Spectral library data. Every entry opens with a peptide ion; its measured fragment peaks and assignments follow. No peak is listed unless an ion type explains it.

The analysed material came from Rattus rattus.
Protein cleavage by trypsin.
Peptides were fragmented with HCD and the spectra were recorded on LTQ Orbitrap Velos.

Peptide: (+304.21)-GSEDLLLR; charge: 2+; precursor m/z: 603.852
102.055,12.3 <immonium E>
112.087,11.6 <immonium R-NH3>
158.092,34.4 <y1-NH3>
175.119,100.0 <y1>
199.180,31.8 <internal-LL-CO>
201.124,10.5 <internal-DL-CO>
217.082,9.0 <internal-SE>
227.066,11.2 <internal-ED-H2O>
227.175,16.6 <internal-LL>
229.118,9.5 <internal-DL>
245.077,21.4 <internal-ED>
271.177,22.8 <y2-NH3>
288.204,11.8 <y2>
332.108,18.9 <internal-SED>
362.231,19.7 <b1>
431.254,6.7 <b2-H2O>
449.265,7.7 <b2>
514.371,24.6 <y4>
578.307,9.5 <b3>
693.332,51.9 <b4>
Posterior probability: 0.99

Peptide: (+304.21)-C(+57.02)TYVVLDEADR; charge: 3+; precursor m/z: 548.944
136.076,100.0 <immonium Y>
158.092,16.6 <y1-NH3>
175.119,73.2 <y1>
229.119,15.3 <internal-LD>
245.076,18.2 <internal-DE>
273.120,14.0 <y2-NH3>
305.209,12.5 <cleaved tag>
316.114,8.0 <internal-DEA>
344.157,8.6 <y3-NH3>
361.183,21.0 <y3>
465.240,38.4 <b1>
490.225,48.6 <y4>
566.287,37.8 <b2>
605.252,43.7 <y5>
701.358,16.1 <a3>
711.340,11.7 <b3-H2O>
718.336,36.0 <y6>
729.352,36.7 <b3>
817.403,31.4 <y7>
828.420,24.0 <b4>
916.474,11.9 <y8>
927.489,18.9 <b5>
Posterior probability: 0.99

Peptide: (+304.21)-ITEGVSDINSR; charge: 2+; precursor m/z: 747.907
112.087,25.6 <immonium R-NH3>
158.092,60.8 <y1-NH3>
175.119,100.0 <y1>
245.124,35.3 <y2-NH3>
262.151,33.4 <y2>
288.119,50.2 <internal-TEG>
305.209,16.0 <cleaved tag>
359.166,35.3 <y3-NH3>
376.194,16.7 <y3>
390.299,13.9 <a1>
418.294,34.7 <b1>
489.277,89.2 <y4>
Posterior probability: 0.99

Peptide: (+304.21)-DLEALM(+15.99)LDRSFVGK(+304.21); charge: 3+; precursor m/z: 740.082
305.211,6.4 <cleaved tag>
420.238,100.0 <b1>
451.317,7.5 <y1>
499.307,10.2 <y6++>
505.327,9.2 <a2>
508.338,19.3 <y2>
533.322,19.0 <b2>
607.407,5.6 <y3>
634.372,8.4 <a3>
662.365,40.9 <b3>
733.402,32.0 <b4>
841.507,5.0 <y5>
846.484,14.6 <b5>
929.525,8.2 <b6-CH4SO>
Posterior probability: 0.99